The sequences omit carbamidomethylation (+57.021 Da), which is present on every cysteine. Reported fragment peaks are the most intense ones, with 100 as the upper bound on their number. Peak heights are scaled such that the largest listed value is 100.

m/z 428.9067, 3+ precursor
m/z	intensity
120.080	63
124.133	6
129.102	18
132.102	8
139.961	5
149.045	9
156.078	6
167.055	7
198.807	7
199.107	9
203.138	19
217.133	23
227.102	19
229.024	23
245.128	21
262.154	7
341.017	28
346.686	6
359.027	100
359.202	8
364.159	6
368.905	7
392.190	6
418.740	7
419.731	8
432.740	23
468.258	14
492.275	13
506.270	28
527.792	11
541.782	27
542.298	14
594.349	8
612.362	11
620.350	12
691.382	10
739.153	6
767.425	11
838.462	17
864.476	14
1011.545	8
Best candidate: KKHPEPFFALA, 99%
PTMs: none | Calculated monoisotopic mass: 1283.7026 Da | Precursor error: -3.4 ppm | Intensity explained: 35% | Cleavages seen: 6 of 10 | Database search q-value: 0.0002 | From protein: NAD-dependent protein deacetylase sirtuin-2 (SIRT2, Q8IXJ6) | Protein's organism: Homo sapiens | Order taken from the database: H3-E5, L10-A11
Peaks accounted for: 120.080 [imm(F)], 129.102 [b2^2+], 203.138 [y2], 359.202 [b6^2+], 364.159 [HPE internal], 432.740 [b7^2+], 506.270 [b8^2+], 541.782 [b9^2+], 620.350 [b5], 864.476 [b7], 1011.545 [b8]

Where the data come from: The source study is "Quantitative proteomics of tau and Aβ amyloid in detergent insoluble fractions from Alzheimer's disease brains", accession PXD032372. Material from Homo sapiens was analysed. Recorded for this sample: material: frontal cortex; clinical group: Alzheimer's disease. enzyme=Lys-N. Measured on Orbitrap Eclipse (HCD).